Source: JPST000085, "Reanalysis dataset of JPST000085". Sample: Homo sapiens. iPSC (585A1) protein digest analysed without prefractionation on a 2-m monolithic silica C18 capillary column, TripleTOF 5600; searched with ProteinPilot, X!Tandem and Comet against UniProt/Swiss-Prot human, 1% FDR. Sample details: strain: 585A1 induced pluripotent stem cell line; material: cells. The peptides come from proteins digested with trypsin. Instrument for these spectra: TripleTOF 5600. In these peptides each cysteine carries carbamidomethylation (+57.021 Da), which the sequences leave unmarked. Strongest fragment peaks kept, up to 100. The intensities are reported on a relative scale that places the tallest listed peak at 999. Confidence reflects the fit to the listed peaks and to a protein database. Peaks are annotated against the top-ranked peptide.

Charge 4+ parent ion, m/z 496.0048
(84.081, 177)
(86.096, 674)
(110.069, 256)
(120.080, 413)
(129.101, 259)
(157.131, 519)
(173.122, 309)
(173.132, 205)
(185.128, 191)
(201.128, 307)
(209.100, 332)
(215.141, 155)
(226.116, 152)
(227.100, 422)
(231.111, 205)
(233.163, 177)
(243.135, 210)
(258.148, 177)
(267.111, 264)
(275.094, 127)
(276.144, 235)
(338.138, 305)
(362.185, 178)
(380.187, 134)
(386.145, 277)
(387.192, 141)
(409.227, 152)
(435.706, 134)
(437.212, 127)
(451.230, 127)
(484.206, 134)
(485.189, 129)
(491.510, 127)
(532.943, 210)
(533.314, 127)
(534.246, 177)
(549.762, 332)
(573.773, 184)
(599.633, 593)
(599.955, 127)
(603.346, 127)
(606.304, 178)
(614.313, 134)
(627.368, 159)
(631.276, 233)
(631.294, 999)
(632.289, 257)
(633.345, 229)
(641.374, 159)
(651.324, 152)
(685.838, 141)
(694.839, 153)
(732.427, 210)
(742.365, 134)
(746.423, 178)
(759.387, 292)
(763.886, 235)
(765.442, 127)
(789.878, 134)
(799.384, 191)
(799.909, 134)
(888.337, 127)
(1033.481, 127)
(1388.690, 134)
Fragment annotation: 534.246 [y4], 631.294 [y5], 759.387 [y6], 437.212 [y7^2], 1033.481 [y8], 573.773 [y9^2], 1388.690 [y11], 694.839 [y11^2], 599.633 [y15^3], 185.128 [b2], 129.101 [y1-H2O], 258.148 [y2-H2O], 387.192 [y3-H2O], 742.365 [y6-NH3], 685.838 [y11-H2O^2], 789.878 [y13-H2O^2], 409.227 [b8-H2O^2], 157.131 [a2], 491.510 [precursor-H2O^4], 451.230 [internal AHEL], 485.189 [internal PEEE], 84.081 [K-NH3 immonium], 86.096 [L/I immonium], 110.069 [H immonium]
ID: ALTVAHELLCNKPEEEK
Posterior probability: 0.99
Intensity explained: 42% | Bond coverage: 8 of 16 | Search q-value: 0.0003 | From protein: CCAAT/enhancer-binding protein zeta (CEBPZ, Q03701) | Organism: Homo sapiens